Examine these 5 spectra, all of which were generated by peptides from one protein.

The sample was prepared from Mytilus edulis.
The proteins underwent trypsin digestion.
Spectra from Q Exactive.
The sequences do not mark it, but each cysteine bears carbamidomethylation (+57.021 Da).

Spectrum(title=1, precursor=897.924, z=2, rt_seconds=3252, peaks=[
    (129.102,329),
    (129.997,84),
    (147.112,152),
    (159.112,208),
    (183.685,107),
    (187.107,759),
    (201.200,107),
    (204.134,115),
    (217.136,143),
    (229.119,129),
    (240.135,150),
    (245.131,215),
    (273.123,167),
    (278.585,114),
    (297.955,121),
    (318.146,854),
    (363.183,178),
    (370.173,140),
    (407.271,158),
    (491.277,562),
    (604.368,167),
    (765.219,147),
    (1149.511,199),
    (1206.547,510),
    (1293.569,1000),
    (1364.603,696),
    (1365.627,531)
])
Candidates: {"SVMLASGGDEEDIKESK": "99%"}
Interpreted peaks: 129.102 is y1-H2O; 147.112 is y1; 159.112 is a2; 187.107 is b2; 217.136 is int. ML-CO; 229.119 is int. DI; 245.131 is int. ML; 318.146 is b3; 363.183 is y3; 491.277 is y4; 604.368 is y5; 1149.511 is y10; 1206.547 is y11; 1293.569 is y12; 1364.603 is y13

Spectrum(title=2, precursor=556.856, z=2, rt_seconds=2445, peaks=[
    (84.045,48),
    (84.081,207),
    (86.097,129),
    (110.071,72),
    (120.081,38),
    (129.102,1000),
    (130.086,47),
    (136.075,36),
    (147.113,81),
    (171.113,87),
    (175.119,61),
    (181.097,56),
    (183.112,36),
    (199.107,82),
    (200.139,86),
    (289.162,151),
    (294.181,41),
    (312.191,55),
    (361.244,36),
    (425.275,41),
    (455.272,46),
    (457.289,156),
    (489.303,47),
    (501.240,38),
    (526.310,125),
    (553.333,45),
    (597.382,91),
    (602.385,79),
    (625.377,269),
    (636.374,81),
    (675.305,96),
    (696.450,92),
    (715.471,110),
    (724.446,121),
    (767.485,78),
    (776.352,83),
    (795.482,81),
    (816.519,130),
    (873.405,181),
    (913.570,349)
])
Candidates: {"AKPTLLQTIK": "99%"}
Interpreted peaks: 84.045 is immonium Q-NH3; 84.081 is immonium K-NH3; 86.097 is immonium L/I; 129.102 is y1-H2O; 130.086 is y1-NH3; 147.113 is y1; 183.112 is b2-NH3; 200.139 is b2; 294.181 is int. PTL-H2O; 312.191 is int. PTL; 361.244 is y3; 425.275 is int. PTLL; 457.289 is y8^2; 489.303 is y4; 553.333 is int. PTLLQ; 602.385 is y5; 715.471 is y6; 816.519 is y7; 913.570 is y8
Further peaks fit a co-eluting peptide: RANIAVVAPTSSPDNR, charge 3, m/z 556.63; its peaks: 175.119 is y1; 289.162 is y2; 455.272 is b4; 501.240 is y4; 526.310 is b5; 625.377 is b6; 675.305 is y6; 724.446 is b7; 776.352 is y7; 795.482 is b8; 873.405 is y8

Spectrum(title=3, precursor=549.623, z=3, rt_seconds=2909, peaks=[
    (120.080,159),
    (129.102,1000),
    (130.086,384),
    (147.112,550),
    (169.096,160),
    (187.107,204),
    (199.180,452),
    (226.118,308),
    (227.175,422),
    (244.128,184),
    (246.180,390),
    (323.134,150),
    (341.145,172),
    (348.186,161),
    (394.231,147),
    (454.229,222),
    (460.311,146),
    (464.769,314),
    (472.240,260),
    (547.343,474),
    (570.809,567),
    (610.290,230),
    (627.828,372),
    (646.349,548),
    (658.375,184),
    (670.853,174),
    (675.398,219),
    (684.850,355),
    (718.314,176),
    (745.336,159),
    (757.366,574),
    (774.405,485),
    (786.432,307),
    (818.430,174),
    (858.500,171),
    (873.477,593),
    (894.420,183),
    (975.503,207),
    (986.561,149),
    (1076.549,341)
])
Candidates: {"VDDKLTGDQQSTIVK": "99%"}
Interpreted peaks: 129.102 is y1-H2O; 130.086 is y1-NH3; 147.112 is y1; 187.107 is a2; 246.180 is y2; 460.311 is y4; 472.240 is int. DDKL; 547.343 is y5; 658.375 is y6-NH3; 675.398 is y6; 774.405 is y14^2; 786.432 is y7-NH3; 975.503 is y9; 1076.549 is y10

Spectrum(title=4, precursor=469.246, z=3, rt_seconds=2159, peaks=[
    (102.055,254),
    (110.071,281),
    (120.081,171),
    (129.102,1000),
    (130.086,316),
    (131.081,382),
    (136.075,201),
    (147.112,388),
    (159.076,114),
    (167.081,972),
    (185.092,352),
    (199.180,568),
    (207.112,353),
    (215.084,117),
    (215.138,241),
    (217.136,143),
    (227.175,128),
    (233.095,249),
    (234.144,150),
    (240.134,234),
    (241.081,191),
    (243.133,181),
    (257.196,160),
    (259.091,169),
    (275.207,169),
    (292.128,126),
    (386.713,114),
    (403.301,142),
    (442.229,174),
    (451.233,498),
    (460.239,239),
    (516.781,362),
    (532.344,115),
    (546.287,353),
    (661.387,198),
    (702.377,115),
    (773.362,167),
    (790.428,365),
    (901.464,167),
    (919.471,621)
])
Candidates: {"EMLIEEEEKKK": "98%"}
Interpreted peaks: 102.055 is a1; 129.102 is y1-H2O; 130.086 is y1-NH3; 147.112 is y1; 233.095 is a2; 257.196 is y2-H2O; 275.207 is y2; 386.713 is y6-H2O^2; 403.301 is y3; 451.233 is y7-H2O^2; 460.239 is y7^2; 516.781 is y8^2; 532.344 is y4; 661.387 is y5; 790.428 is y6; 901.464 is y7-H2O; 919.471 is y7

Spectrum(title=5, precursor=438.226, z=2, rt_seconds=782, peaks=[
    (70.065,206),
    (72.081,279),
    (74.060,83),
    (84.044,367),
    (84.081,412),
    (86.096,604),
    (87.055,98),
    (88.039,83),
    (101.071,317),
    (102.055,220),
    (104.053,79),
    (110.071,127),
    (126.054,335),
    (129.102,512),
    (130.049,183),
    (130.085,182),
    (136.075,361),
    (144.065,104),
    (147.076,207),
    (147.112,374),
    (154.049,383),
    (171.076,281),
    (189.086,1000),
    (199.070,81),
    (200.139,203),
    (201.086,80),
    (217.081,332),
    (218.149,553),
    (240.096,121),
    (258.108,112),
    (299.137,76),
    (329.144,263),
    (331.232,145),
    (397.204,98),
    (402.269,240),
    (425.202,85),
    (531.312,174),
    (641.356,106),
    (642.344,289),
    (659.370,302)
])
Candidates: {"SEQEAIAK": "99%"}
Interpreted peaks: 84.044 is immonium E-H2O; 84.081 is immonium K-NH3; 86.096 is immonium L/I; 101.071 is immonium Q; 102.055 is immonium E; 129.102 is y1-H2O; 130.085 is y1-NH3; 147.112 is y1; 189.086 is a2; 199.070 is b2-H2O; 200.139 is y2-H2O; 201.086 is int. EA; 217.081 is b2; 218.149 is y2; 240.096 is int. EQ-H2O; 258.108 is int. EQ; 329.144 is int. QEA; 331.232 is y3; 402.269 is y4; 531.312 is y5; 641.356 is y6-H2O; 642.344 is y6-NH3; 659.370 is y6

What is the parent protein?
Mitochondrial proton/calcium exchanger protein (MEDL_37658, A0A8S3T1Q3).

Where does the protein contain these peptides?
VDDKLTGDQQSTIVK (143-157), AKPTLLQTIK (158-167), SEQEAIAK (435-442), SVMLASGGDEEDIKESK (551-567), EMLIEEEEKKK (704-714).

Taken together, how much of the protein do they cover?
61 of its 744 residues (8%).